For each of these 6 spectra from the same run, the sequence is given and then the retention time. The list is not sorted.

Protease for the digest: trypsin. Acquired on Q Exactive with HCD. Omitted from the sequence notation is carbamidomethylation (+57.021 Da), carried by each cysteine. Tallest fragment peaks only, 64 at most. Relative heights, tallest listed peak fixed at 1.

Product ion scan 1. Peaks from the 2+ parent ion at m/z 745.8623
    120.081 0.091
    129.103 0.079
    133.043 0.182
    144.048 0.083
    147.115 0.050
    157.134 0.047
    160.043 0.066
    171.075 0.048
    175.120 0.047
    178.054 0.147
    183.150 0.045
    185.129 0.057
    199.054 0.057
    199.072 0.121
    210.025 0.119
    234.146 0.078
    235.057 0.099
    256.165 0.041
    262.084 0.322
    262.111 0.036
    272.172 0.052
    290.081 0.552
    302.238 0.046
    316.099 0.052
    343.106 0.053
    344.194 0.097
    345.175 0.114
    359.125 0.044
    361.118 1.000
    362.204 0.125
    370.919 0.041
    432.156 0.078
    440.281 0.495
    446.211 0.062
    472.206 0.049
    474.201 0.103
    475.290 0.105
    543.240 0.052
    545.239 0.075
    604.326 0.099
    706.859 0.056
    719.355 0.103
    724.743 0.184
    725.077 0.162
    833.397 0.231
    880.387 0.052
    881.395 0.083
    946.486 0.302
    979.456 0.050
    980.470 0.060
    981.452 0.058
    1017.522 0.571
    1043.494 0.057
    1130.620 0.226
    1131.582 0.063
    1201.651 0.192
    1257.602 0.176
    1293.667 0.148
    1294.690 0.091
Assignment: CEALALNDEIQSK, 0.99
Annotated peaks:
129.103  y1-H2O
133.043  a1
147.115  y1
157.134  internal-AL-CO
185.129  internal-AL
234.146  y2
256.165  internal-ALA
262.084  a2
290.081  b2
343.106  b3-H2O
344.194  y3-H2O
345.175  y3-NH3
361.118  b3
362.204  y3
446.211  a4
472.206  internal-LNDE
474.201  b4
475.290  y4
545.239  b5
604.326  y5
719.355  y6
833.397  y7
946.486  y8
1017.522  y9
1130.620  y10
1201.651  y11
1257.602  b11
RT (min): 42.1

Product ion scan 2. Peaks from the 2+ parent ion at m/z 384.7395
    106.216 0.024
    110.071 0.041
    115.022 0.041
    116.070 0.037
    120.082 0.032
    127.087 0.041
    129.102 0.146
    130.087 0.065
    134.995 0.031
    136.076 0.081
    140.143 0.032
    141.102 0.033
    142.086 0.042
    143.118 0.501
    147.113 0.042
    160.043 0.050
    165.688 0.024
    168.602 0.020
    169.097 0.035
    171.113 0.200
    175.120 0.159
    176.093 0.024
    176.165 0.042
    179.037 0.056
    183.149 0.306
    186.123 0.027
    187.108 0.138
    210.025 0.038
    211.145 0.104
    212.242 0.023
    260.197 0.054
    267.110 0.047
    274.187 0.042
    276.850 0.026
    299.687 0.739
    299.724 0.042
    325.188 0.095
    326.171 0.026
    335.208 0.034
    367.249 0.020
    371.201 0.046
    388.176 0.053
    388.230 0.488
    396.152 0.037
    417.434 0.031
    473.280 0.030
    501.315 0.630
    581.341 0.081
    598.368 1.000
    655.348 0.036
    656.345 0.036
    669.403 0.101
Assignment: VAPLNVR, 0.99
Annotated peaks:
141.102  internal-AP-CO
143.118  a2
169.097  internal-AP
171.113  b2
175.120  y1
183.149  internal-PL-CO
211.145  internal-PL
274.187  y2
299.687  y5++
325.188  internal-PLN
335.208  y6++
371.201  y3-NH3
388.230  y3
501.315  y4
581.341  y5-NH3
598.368  y5
669.403  y6
RT (min): 33.4

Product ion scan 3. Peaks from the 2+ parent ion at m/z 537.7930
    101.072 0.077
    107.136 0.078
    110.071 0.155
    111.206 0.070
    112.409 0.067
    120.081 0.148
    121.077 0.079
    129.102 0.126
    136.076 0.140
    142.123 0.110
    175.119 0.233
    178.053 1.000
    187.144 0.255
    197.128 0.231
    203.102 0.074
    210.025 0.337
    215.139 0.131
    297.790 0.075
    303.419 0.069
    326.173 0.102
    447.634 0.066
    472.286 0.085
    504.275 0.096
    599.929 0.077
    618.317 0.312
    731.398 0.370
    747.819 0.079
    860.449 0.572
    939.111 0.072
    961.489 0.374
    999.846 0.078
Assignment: ITELNTIDR, 0.99
Annotated peaks:
175.119  y1
187.144  a2
197.128  b2-H2O
215.139  b2
326.173  b3-H2O
504.275  y4
618.317  y5
731.398  y6
860.449  y7
961.489  y8
RT (min): 37.1

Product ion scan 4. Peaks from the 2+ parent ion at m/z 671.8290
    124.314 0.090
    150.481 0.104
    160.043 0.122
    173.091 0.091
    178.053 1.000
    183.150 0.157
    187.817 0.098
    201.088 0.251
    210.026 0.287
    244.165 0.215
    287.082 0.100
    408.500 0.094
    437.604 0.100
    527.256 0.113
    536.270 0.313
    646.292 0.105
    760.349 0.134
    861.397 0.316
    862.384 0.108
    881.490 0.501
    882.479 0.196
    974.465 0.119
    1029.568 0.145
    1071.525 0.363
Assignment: EAAPLTNGESEPK, 0.99
Annotated peaks:
173.091  a2
201.088  b2
244.165  y2
527.256  y10-H2O++
536.270  y10++
646.292  y6
760.349  y7
861.397  y8
974.465  y9
1071.525  y10
RT (min): 31.0

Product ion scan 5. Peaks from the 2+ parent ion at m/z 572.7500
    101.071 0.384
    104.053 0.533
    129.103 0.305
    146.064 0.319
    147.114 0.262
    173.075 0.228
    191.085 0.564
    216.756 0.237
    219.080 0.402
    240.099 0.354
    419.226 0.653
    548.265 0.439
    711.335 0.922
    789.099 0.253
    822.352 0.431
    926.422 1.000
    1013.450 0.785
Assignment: MSSQYEGGGTK, 0.99
Annotated peaks:
101.071  imm. Q
104.053  imm. M
129.103  y1-H2O
147.114  y1
191.085  a2
219.080  b2
419.226  y5
548.265  y6
711.335  y7
822.352  y8-NH3
926.422  y9
1013.450  y10
RT (min): 25.8

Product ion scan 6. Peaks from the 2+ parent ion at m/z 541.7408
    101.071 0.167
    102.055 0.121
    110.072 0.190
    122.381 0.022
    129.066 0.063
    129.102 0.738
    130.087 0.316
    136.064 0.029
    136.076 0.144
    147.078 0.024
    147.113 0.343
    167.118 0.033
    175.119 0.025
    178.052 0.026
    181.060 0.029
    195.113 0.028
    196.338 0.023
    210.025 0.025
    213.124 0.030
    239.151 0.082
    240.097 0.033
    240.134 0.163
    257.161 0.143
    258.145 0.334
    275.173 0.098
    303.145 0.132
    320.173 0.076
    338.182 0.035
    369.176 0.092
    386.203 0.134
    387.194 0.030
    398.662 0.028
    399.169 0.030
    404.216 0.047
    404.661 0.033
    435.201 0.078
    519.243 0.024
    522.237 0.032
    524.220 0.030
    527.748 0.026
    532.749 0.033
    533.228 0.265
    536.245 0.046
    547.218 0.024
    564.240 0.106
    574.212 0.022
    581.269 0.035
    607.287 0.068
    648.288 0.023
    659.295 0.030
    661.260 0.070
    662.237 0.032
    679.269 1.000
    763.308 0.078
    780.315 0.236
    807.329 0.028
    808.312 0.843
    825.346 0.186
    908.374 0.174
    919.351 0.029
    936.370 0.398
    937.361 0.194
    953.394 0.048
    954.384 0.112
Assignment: YRDEDEQK, 0.99
Annotated peaks:
101.071  imm. Q
102.055  imm. E
129.102  y1-H2O
130.087  y1-NH3
136.076  imm. Y
147.113  y1
257.161  y2-H2O
258.145  y2-NH3
275.173  y2
303.145  b2-NH3
320.173  b2
386.203  y3-H2O
387.194  y3-NH3
404.216  y3
404.661  b6++
435.201  b3
519.243  y4
533.228  prec-NH3++
536.245  a4
547.218  b4-NH3
564.240  b4
648.288  y5
661.260  b5-H2O
662.237  b5-NH3
679.269  b5
763.308  y6
780.315  a6
808.312  b6
908.374  a7
919.351  b7-NH3
936.370  b7
RT (min): 22.3